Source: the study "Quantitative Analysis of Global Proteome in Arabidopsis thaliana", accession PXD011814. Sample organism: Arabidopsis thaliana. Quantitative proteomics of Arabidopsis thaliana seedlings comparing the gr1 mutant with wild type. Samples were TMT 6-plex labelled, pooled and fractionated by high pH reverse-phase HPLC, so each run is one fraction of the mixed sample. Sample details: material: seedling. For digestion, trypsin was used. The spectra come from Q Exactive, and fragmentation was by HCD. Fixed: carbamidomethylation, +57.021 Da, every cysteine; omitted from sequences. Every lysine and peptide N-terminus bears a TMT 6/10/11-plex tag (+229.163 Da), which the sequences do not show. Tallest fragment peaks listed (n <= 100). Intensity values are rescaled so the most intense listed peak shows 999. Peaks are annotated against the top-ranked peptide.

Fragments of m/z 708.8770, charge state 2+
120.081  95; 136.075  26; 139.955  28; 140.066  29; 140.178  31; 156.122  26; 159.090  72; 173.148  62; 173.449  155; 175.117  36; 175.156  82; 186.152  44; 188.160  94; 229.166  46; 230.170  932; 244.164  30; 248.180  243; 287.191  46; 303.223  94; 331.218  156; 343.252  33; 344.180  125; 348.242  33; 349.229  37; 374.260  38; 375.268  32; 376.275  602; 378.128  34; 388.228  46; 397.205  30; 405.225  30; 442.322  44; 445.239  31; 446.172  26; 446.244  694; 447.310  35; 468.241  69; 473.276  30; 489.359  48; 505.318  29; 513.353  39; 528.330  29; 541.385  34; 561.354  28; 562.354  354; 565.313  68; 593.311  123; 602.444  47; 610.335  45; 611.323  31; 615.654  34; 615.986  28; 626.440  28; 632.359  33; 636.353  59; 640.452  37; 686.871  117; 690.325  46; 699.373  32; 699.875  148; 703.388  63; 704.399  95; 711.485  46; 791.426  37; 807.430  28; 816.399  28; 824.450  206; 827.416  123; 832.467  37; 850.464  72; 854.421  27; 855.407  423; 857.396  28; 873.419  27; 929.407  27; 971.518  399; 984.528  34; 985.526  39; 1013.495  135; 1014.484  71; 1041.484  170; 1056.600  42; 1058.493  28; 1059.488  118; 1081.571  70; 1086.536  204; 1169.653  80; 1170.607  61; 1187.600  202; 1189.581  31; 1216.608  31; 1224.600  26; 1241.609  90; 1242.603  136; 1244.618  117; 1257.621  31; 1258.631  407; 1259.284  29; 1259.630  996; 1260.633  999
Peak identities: y1+ +K 376.275, y2+ +W 562.354, y4+ +DF 824.450, y5+ +F 971.518, y6+ +D 1086.536, b1+ +T 331.218, b2+ +D 446.244, b3+ +F 593.311, b5+ +DF 855.407, b6+ +W 1041.484, y4-NH3+ 807.430, b4-H2O+ 690.325, a1+ 303.223, a3+ 565.313, a5+ 827.416, a6+ 1013.495, parent-H2O++ 699.875, int(DFD) 378.128, F immonium 120.081, W immonium 159.090, cleaved tag 230.170
Proposed peptide: TDFDFWK
Confidence: highly likely, 90%
PTMs: only the fixed ones | Molecular formula: C63[13C]8H99N11[15N]2O17 | Error: -6.8 ppm | Matched intensity: 44% | Bond coverage: 5 of 6 | Source protein: Glucose-6-phosphate/phosphate translocator 1, chloroplastic (GPT1, Q9M5A9) | Position in protein: 154-160 | Taxon: Arabidopsis thaliana | Observed mass: 1415.739 Da | Residues whose order the peaks leave open: D4-F5